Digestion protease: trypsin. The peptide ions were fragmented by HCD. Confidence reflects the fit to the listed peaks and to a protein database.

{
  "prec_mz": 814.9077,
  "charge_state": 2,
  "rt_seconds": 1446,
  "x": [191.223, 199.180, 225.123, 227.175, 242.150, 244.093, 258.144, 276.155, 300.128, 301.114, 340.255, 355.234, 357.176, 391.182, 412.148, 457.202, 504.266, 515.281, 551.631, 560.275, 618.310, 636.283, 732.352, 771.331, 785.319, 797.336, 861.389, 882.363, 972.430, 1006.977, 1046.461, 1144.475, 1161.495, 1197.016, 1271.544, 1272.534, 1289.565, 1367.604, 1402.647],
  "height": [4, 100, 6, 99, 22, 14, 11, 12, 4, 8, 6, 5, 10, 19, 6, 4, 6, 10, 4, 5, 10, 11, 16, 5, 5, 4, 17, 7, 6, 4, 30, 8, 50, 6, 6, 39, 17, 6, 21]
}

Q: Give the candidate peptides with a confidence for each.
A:
  IIIQDGQENNLDEK (very high, 99%)

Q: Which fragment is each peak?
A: y2 = 276.16 | y3 = 391.18 | y4 = 504.27 | y5 = 618.31 | y6 = 732.35 | y7 = 861.39 | y9 = 1046.46 | y10 = 1161.50 | y11 = 1289.57 | y12 = 1402.65 | b2 = 227.18 | b3 = 340.26 | y2-H2O = 258.14 | y8-NH3 = 972.43 | y10-NH3 = 1144.48 | y11-H2O = 1271.54 | y11-NH3 = 1272.53 | y11-H2O^2+ = 636.28 | a2 = 199.18 | IQ internal = 242.15 | QD internal = 244.09 | QDG internal = 301.11 | IIQ internal = 355.23 | IQD internal = 357.18 | NNLD internal = 457.20